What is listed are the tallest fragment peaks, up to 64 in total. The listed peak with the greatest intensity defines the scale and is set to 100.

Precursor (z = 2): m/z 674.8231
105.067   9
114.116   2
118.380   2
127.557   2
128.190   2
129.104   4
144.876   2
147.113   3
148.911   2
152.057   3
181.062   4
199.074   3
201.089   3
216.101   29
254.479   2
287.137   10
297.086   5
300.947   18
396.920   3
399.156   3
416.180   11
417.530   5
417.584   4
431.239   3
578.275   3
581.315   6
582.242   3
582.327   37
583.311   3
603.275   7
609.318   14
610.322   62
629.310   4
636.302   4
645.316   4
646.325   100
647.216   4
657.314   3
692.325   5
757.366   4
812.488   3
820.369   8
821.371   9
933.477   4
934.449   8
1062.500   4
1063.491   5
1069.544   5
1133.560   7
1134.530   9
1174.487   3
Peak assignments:
431.239: y3 +QQR
578.275: y4 +M[Oxidation]
692.325: y5 +N
820.369: y6 +Q
933.477: y7 +I
1062.500: y8 +E
1133.560: y9 +A
216.101: b2 +SQ
287.137: b3 +A
416.180: b4 +E
657.314: b6 +IQ
1069.544: y9-CH4SO
199.074: b2-NH3
399.156: b4-NH3
821.371: y6 M+1
First choice: SQAEIQNM[Oxidation]QQR, very high, 99%
Mods: oxidation on M8
Formula: C52H89N19O21S
Theoretical neutral mass: 1347.6201 Da
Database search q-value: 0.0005
Neutral mass: 1347.632 Da
Order not fixed by the main ion series: S1-Q2, Q9-R11

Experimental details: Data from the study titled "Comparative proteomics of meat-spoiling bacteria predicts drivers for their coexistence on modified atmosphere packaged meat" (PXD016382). Experimental condition: material: bacterial cells; medium: meat simulation medium; time: exponential growth phase. Peptides were generated by digestion with trypsin. Spectra were recorded on Q Exactive HF-X using HCD fragmentation.